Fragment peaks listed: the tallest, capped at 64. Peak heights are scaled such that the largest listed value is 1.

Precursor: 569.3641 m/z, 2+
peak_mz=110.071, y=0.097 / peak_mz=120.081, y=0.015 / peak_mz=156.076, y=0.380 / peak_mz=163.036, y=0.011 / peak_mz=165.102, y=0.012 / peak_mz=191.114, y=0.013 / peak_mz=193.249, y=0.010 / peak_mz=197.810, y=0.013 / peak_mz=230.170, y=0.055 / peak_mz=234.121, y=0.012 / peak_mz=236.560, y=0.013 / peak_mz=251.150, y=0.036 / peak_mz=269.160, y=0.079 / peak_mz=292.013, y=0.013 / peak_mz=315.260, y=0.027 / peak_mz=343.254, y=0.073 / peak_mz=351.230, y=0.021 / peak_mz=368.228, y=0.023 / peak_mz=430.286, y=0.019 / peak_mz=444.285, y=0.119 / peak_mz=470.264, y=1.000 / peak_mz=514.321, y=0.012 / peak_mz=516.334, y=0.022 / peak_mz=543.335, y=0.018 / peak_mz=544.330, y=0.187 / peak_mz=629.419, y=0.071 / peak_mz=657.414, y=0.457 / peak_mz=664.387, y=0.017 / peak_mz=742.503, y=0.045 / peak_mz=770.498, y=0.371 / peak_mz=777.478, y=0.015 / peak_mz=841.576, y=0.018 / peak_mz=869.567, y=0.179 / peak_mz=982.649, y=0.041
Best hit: [TMT6plex]-ISNLIVLH - uncertain or [TMT6plex]-ISNLLVLH - uncertain
The sequence fits with Ile and with Leu.
Precursor neutral mass: 1136.714 Da
Ions assigned, assuming the first:
immonium H 110.071
y1 156.076
intact tag 230.170
y2-H2O 251.150
y2 269.160
a1 315.260
b1 343.254
y3 368.228
b2 430.286
a3 516.334
b3 544.330
a4 629.419
b4 657.414
a5 742.503
b5 770.498
a6 841.576
b6 869.567
b7 982.649

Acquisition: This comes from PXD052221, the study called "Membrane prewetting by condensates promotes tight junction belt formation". The analysed material came from Canis lupus familiaris. Digestion protease: trypsin. The experiment used Orbitrap Fusion Lumos as its mass spectrometer.